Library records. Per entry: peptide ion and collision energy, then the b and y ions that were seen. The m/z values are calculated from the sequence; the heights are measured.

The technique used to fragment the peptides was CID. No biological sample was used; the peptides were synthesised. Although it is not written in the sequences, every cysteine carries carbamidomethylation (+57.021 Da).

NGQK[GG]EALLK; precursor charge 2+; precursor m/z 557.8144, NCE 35
500.793:999 "y8++"
542.268:300 "b4+"
815.499:210 "y6+"
444.318:170 "y4+"
573.361:160 "y5+"
472.282:140 "y7++"
968.516:140 "b8+"
855.432:130 "b7+"
260.197:120 "y2+"
373.281:120 "y3+"
484.762:110 "b8++"
428.220:80 "b7++"
300.130:60 "b3+"
671.311:60 "b5+"
408.253:50 "y6++"
742.348:40 "b6+"
287.184:20 "y5++"
371.678:20 "b6++"
943.557:20 "y7+"
1000.579:20 "y8+"
271.638:10 "b4++"

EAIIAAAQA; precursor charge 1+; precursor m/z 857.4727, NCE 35
768.425:999 "b8+"
569.329:150 "b6+"
640.366:70 "b7+"
498.292:60 "b5+"
544.309:40 "y6+"
657.393:40 "y7+"
728.430:30 "y8+"
427.255:20 "b4+"
431.225:20 "y5+"

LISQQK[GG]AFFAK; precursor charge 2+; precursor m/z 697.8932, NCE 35
584.809:999 "y9++"
641.351:470 "y10++"
1168.611:220 "y9+"
583.324:190 "y5+"
512.287:150 "y4+"
953.520:150 "y7+"
365.218:130 "y3+"
825.462:130 "y6+"
1030.568:80 "b8+"
1248.674:80 "b10+"
883.500:70 "b7+"
812.462:60 "b6+"
1177.636:60 "b9+"
570.325:50 "b5+"
227.175:40 "b2+"
1081.579:40 "y8+"
477.264:30 "y7++"
541.293:30 "y8++"
624.840:30 "b10++"
218.150:20 "y2+"
314.207:20 "b3+"
589.322:20 "b9++"
442.266:10 "b4+"
515.788:10 "b8++"

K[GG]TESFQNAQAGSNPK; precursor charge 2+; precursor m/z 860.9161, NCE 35
1248.597:999 "y12+"
573.299:819 "y6+"
886.438:779 "y9+"
1014.496:699 "y10+"
502.262:659 "y5+"
1161.565:639 "y11+"
701.358:609 "y7+"
1377.639:599 "y13+"
835.394:559 "b6+"
772.395:549 "y8+"
1477.667:440 "b13+"
707.336:430 "b5+"
1219.570:390 "b10+"
473.235:380 "b3+"
1478.687:350 "y14+"
1020.474:330 "b8+"
1148.533:310 "b9+"
949.437:270 "b7+"
344.193:230 "b2+"
1363.624:170 "b12+"
358.208:160 "y3+"
560.267:160 "b4+"
689.323:120 "y13++"
445.241:100 "y4+"
787.863:100 "b14++"
574.770:90 "b9++"
244.166:70 "y2+"
682.315:40 "b12++"
624.802:30 "y12++"
638.799:30 "b11++"
739.337:30 "b13++"
610.289:10 "b10++"

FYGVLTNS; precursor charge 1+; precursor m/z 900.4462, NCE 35
580.313:999 "b5+"
681.361:826 "b6+"
795.404:601 "b7+"
434.225:469 "y4+"
467.229:398 "b4+"
590.314:336 "y6+"
368.160:163 "b3+"
533.293:112 "y5+"
311.139:102 "b2+"
321.140:82 "y3+"
753.378:51 "y7+"

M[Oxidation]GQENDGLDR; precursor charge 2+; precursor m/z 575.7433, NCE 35
818.364:999 "y7+"
460.251:954 "y4+"
576.208:454 "b5+"
462.165:409 "b4+"
689.321:409 "y6+"
1003.444:409 "y9+"
290.146:318 "y2+"
333.123:272 "b3+"
976.368:227 "b9+"
175.119:136 "y1+"
473.715:136 "y8++"
502.226:136 "y9++"
861.341:136 "b8+"
205.064:91 "b2+"
403.230:91 "y3+"
409.686:91 "y7++"
575.278:91 "y5+"
691.235:91 "b6+"

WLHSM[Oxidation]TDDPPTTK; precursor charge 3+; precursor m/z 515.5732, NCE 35
543.314:999 "y5+"
501.703:989 "b8++"
444.189:500 "b7++"
658.341:260 "y6+"
272.160:200 "y5++"
437.711:130 "y8++"
446.261:120 "y4+"
679.816:90 "y12++"
623.274:60 "y11++"
671.297:60 "b5+"
773.368:60 "y7+"
329.674:50 "y6++"
1002.399:50 "b8+"
387.187:40 "y7++"
554.745:40 "y10++"
437.230:30 "b3+"
699.803:30 "b12++"
874.415:30 "y8+"
887.372:30 "b7+"
300.171:20 "b2+"
336.152:20 "b5++"
550.229:20 "b9++"
772.345:20 "b6+"
349.208:10 "y3+"
598.756:10 "b10++"
649.280:10 "b11++"

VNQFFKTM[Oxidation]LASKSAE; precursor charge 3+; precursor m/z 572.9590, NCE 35
688.350:999 "y12++"
752.379:899 "y13++"
614.816:430 "y11++"
785.408:240 "b14++"
541.282:160 "y10++"
521.257:140 "y5+"
592.294:140 "y6+"
809.401:140 "y14++"
705.378:120 "y7+"
489.246:100 "b4+"
342.177:90 "b3+"
214.119:80 "b2+"
706.374:60 "b12++"
426.710:50 "y8++"
477.234:50 "y9++"
261.132:40 "y5++"
636.314:40 "b5+"
506.750:30 "b8++"
563.292:30 "b9++"
353.193:20 "y7++"
434.225:20 "y4+"
598.810:20 "b10++"
642.326:20 "b11++"
749.890:20 "b13++"
764.409:20 "b6+"
852.413:20 "y8+"
433.232:10 "b7++"
865.457:10 "b7+"
953.461:10 "y9+"

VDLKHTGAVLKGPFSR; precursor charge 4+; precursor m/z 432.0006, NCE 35
504.300:999 "y14+++"
542.642:919 "y15+++"
402.740:290 "y7++"
635.357:260 "y12++"
563.294:220 "y5+"
215.103:170 "b2+"
282.150:170 "y5++"
516.303:140 "y10++"
409.219:120 "y3+"
452.274:120 "y8++"
461.261:120 "b9++"
466.605:120 "y13+++"
506.272:110 "y4+"
581.851:110 "b11++"
407.243:100 "b12+++"
487.793:100 "y9++"
253.640:90 "y4++"
517.803:80 "b10++"
566.827:80 "y11++"
423.907:70 "y12+++"
488.617:70 "b14+++"
347.698:50 "b6++"
376.208:40 "b7++"
262.151:30 "y2+"
346.198:30 "y6++"
388.236:30 "b11+++"
411.727:30 "b8++"
593.341:30 "b5+"
691.389:30 "y6+"
301.852:20 "y8+++"
610.362:20 "b12++"
804.473:20 "y7+"
699.404:10 "y13++"
1034.599:10 "b10+"

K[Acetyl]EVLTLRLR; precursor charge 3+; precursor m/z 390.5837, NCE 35
435.798:999 "y7++"
500.319:320 "y8++"
300.155:90 "b2+"
329.722:60 "y5++"
386.264:50 "y6++"
399.224:30 "b3+"
175.119:20 "y1+"
279.198:10 "y4++"
441.774:10 "b7++"

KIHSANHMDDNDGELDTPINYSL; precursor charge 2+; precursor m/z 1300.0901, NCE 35
1378.580:999 "b12+"
1792.755:849 "b16+"
706.377:689 "y6+"
1052.474:659 "b19++"
1149.511:639 "b10+"
1234.543:629 "b22++"
807.425:569 "y7+"
1034.484:519 "b9+"
1893.803:500 "b17+"
1191.027:440 "b21++"
1035.536:400 "y9+"
1221.600:370 "y11+"
1564.645:340 "b14+"
1565.697:340 "y14+"
1677.729:280 "b15+"
1109.495:210 "b20++"
1236.043:200 "y22++"
1450.670:200 "y13+"
1179.501:150 "y21++"
919.457:140 "b8+"
1263.553:110 "b11+"
788.416:100 "b7+"
689.794:90 "b12++"
947.405:90 "b17++"
995.932:70 "b18++"
1164.578:70 "y10+"
1435.602:70 "b13+"
896.881:60 "b16++"
922.452:50 "y8+"
1948.823:50 "y17+"
651.357:40 "b6+"
496.240:30 "y4+"
839.368:30 "b15++"
1680.724:30 "y15+"
1811.764:30 "y16+"
379.245:20 "b3+"
537.314:20 "b5+"
609.324:20 "y5+"
782.826:20 "b14++"
974.915:20 "y17++"
1031.937:20 "y18++"
466.277:10 "b4+"
718.305:10 "b13++"
1336.627:10 "y12+"

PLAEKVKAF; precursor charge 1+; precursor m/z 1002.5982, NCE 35
837.519:999 "b8+"
638.387:699 "b6+"
766.482:529 "b7+"
539.319:290 "b5+"
411.224:120 "b4+"
592.382:70 "y5+"
792.461:50 "y7+"
721.424:40 "y6+"
365.218:20 "y3+"

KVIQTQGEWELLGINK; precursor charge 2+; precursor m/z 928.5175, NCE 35
1425.774:999 "b12+"
431.261:928 "y4+"
1158.615:928 "y10+"
1387.722:856 "y12+"
1312.690:642 "b11+"
1595.879:642 "b14+"
657.429:571 "y6+"
544.345:500 "y5+"
972.551:500 "y8+"
1199.605:500 "b10+"
1515.780:500 "y13+"
884.484:428 "b8+"
600.306:357 "b10++"
1286.674:357 "y11+"
698.420:285 "b6+"
786.472:285 "y7+"
864.470:285 "y15++"
1482.795:285 "b13+"
1628.864:285 "y14+"
341.255:214 "b3+"
486.779:214 "y8++"
643.841:214 "y11++"
741.901:214 "b13++"
1070.563:214 "b9+"
1101.594:214 "y9+"
814.936:143 "y14++"
855.465:143 "b15++"
1727.933:143 "y15+"
374.240:71 "y3+"
535.785:71 "b9++"
570.361:71 "b5+"
579.811:71 "y10++"
755.441:71 "b7+"
798.443:71 "b14++"